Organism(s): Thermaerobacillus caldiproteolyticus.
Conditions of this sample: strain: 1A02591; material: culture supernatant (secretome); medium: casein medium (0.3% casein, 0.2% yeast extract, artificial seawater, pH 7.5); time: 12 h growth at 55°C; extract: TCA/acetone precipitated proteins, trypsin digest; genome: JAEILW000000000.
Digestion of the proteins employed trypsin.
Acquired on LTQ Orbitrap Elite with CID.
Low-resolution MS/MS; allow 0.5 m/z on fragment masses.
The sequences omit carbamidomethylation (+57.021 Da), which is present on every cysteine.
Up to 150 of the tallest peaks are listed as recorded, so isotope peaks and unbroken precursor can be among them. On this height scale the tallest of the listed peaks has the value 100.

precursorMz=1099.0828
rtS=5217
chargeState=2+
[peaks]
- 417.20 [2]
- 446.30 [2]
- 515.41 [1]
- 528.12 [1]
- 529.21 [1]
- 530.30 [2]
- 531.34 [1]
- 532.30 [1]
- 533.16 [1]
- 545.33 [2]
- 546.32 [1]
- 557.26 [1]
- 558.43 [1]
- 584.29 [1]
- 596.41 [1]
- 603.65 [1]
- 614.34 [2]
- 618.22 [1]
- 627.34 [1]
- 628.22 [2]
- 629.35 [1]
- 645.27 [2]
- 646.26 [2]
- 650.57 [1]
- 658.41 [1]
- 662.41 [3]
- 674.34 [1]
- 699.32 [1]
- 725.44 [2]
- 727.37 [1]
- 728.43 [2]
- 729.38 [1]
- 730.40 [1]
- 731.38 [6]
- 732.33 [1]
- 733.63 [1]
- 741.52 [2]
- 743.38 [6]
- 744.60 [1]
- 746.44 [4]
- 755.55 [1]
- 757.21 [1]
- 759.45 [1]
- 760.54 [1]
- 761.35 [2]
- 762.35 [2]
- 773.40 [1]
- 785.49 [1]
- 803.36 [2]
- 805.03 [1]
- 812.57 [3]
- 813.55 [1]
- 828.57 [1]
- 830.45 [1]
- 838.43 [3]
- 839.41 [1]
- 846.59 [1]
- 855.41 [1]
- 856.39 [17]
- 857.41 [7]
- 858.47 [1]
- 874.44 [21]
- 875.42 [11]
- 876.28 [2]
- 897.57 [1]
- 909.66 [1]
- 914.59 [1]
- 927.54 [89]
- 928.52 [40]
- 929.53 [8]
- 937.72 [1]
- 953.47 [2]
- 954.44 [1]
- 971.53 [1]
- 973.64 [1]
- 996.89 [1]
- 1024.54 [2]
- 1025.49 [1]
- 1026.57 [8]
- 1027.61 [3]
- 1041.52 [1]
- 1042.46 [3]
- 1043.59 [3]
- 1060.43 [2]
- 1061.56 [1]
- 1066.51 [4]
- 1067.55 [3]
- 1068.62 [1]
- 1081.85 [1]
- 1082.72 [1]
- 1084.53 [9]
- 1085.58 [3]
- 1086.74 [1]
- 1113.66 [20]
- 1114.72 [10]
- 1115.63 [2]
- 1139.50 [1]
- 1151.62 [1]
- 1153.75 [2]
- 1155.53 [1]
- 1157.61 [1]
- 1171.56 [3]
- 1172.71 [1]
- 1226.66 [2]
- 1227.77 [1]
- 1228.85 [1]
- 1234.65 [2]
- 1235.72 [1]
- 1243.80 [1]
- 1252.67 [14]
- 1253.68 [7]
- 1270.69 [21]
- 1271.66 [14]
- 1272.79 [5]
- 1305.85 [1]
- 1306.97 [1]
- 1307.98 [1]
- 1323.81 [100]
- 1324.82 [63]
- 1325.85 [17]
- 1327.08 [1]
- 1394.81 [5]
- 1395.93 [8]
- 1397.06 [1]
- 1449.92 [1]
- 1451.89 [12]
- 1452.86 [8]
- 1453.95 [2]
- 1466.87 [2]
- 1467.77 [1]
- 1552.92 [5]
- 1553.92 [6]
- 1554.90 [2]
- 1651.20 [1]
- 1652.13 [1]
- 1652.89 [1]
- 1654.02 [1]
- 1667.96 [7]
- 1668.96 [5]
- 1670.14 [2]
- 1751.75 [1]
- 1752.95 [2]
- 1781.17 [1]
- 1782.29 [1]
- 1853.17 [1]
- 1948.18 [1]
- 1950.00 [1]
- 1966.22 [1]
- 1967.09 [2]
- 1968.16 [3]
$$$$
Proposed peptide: GMEVIDTGAPISVPVGEVTLGR
Match confidence: very high
Modified residues: none | Calculated mass: 2196.1460 Da | Precursor error: +2.3 ppm | Intensity explained: 74% | Cleavages seen: 11 of 21 | From protein: ATP synthase subunit beta (atpD, A0A7V9Z5L1) | Precursor neutral mass: 2196.151 Da
Ion assignments:
  446.30 y4
  545.33 y5
  731.38 y7
  927.54 y9
  1026.57 y10
  1113.66 y11
  1323.81 y13
  662.41 y13^2+
  1394.81 y14
  1451.89 y15
  1552.92 y16
  1667.96 y17
  746.44 b7
  803.36 b8
  874.44 b9
  1084.53 b11
  1171.56 b12
  1270.69 b13
  1466.87 b15
  812.57 y8-H2O
  728.43 b7-H2O
  856.39 b9-H2O
  953.47 b10-H2O
  1066.51 b11-H2O
  1252.67 b13-H2O
  546.32 y5 isotope
  729.38 b7-H2O isotope
  732.33 y7 isotope
  813.55 y8-H2O isotope
  875.42 b9 isotope
  928.52 y9 isotope
  954.44 b10-H2O isotope
  1027.61 y10 isotope
  1085.58 b11 isotope
  1114.72 y11 isotope
  1172.71 b12 isotope
  1271.66 b13 isotope
  1324.82 y13 isotope
  1452.86 y15 isotope
  1467.77 b15 isotope
  1553.92 y16 isotope
  1668.96 y17 isotope